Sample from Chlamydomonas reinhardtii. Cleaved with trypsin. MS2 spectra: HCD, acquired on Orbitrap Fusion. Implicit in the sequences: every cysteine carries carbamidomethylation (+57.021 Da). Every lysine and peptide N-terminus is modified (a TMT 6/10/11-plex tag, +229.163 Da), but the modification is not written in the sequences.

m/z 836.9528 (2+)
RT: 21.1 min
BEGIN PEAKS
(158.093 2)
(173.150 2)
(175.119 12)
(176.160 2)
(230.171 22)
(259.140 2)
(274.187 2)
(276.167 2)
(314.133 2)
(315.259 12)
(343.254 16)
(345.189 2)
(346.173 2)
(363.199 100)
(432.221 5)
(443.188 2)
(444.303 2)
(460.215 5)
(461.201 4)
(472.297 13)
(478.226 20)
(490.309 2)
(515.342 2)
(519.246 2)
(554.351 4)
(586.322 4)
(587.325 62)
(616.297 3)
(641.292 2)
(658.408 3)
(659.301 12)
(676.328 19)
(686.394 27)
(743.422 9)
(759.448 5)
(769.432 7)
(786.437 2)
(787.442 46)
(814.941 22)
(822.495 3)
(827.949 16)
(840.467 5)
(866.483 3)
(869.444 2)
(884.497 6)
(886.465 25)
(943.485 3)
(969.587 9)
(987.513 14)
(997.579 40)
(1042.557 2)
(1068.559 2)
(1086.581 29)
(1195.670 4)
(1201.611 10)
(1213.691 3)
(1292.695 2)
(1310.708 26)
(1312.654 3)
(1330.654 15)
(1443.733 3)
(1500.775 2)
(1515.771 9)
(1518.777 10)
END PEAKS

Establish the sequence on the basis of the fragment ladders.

The precursor, m/z 836.9528 with charge state 2+, has neutral mass 1671.891 Da.

y series from the C-terminal end, starting value H2O + H+ (19.018):
y1 175.119: +156.101 = R
y2 276.167: +101.048 = T
y3 363.199: +87.032 = S
y4 478.226: +115.027 = D
y6 676.328: +198.102 = a gap that may be P + T (this step gives no order)
y8 886.465: +210.137 = a gap that may be L/I + P (this step gives no order)
y9 987.513: +101.048 = T
y10 1086.581: +99.068 = V
y11 1201.611: +115.030 = D
y12 1330.654: +129.043 = E
From the last y ion up to MH+: 342.24 = L/I with the terminal +229.16

b fragments, read from the N-terminus, starting with one proton (1.007):
b1 343.254: +342.247 = L/I with the terminal +229.16
b2 472.297: +129.043 = E
b3 587.325: +115.028 = D
b4 686.394: +99.069 = V
b5 787.442: +101.048 = T
b6 884.497: +97.055 = P
b7 997.579: +113.082 = L/I
b9 1195.670: +198.091 = a gap that may be P + T (this step gives no order)
b10 1310.708: +115.038 = D
End of the b ladder to MH+ - H2O: 344.18 = an open gap

Together the steps give LEDVTPL<198.091>DSTR, with each open stretch written as its mass. L is written for L/I.

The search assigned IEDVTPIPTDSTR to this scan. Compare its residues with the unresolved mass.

PT weighs 198.100, for the gap of 198.091.
Peptide mass: 1671.888 Da (calculated).

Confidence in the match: confident, 99%
Interpreted peaks: y3 = 363.199, b3 = 587.325, b5 = 787.442, b7 = 997.579, y10 = 1086.581, b4 = 686.394, b10 = 1310.708, y8 = 886.465, cleaved tag = 230.171, y4 = 478.226, y6 = 676.328, parent-H2O²⁺ = 827.949, b1 = 343.254, y12 = 1330.654, y9 = 987.513, b2 = 472.297, y6-NH3 = 659.301, a1 = 315.259, y1 = 175.119, y11 = 1201.611, a7 = 969.587, b5-H2O = 769.432, b6 = 884.497, y4-H2O = 460.215, a5 = 759.448, y4-NH3 = 461.201, b9 = 1195.670, b6-H2O = 866.483, y2 = 276.167, a2 = 444.303, internal PTD = 314.133, y8-NH3 = 869.444, y3-H2O = 345.189, y2-NH3 = 259.140, y3-NH3 = 346.173, y1-NH3 = 158.093, b10-H2O = 1292.695